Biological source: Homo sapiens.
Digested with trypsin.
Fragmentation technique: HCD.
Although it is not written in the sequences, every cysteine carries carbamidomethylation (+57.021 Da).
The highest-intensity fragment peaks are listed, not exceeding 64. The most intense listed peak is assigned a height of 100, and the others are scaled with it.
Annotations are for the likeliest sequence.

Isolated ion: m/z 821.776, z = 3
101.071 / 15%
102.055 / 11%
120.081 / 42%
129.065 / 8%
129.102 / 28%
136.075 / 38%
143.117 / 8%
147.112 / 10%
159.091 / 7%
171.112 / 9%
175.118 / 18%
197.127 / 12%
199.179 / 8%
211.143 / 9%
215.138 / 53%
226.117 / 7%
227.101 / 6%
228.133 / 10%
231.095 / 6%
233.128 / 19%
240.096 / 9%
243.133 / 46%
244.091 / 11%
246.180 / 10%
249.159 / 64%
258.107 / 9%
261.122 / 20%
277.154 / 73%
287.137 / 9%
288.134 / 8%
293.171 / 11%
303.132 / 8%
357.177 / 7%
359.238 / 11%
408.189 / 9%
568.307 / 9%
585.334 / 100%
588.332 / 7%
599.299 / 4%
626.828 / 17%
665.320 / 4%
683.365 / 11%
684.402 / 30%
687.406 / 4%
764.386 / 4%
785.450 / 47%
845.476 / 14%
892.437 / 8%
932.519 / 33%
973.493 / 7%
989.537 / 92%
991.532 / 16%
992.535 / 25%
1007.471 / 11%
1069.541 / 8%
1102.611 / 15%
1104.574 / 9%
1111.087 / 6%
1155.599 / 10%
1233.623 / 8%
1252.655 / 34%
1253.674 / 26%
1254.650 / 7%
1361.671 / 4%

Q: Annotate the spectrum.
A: 585.334 [y5]; 989.537 [y9]; 277.154 [internal YL]; 249.159 [internal YL-CO]; 215.138 [a2]; 785.450 [y7]; 243.133 [b2]; 120.081 [F immonium]; 136.075 [Y immonium]; 932.519 [y8]; 684.402 [y6]; 175.118 [y1]; 101.071 [Q immonium]; 1102.611 [y10]; 197.127 [internal VP]; 102.055 [a1]; 293.171 [y5^2]; 244.091 [internal NE]; 359.238 [y3]; 228.133 [internal IN]; 240.096 [internal EQ-H2O]; 171.112 [internal LG]; 568.307 [y5-NH3]; 258.107 [internal EQ]; 1104.574 [b9]; 1233.623 [b10]; 143.117 [internal LG-CO]; 973.493 [b8-H2O]; 357.177 [internal INE]; 1111.087 [y19^2]; 227.101 [internal PE]; 231.095 [internal ET]; 599.299 [b5]; 1361.671 [b11]

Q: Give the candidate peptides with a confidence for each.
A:
#1 EIINETKYLEQLGFTVPELAR (prob. 0.99)

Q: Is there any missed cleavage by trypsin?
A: Number missed: 1, directly after K7.

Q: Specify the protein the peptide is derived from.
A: Dynein axonemal heavy chain 10 (DNAH10, Q8IVF4), residues 672 to 692.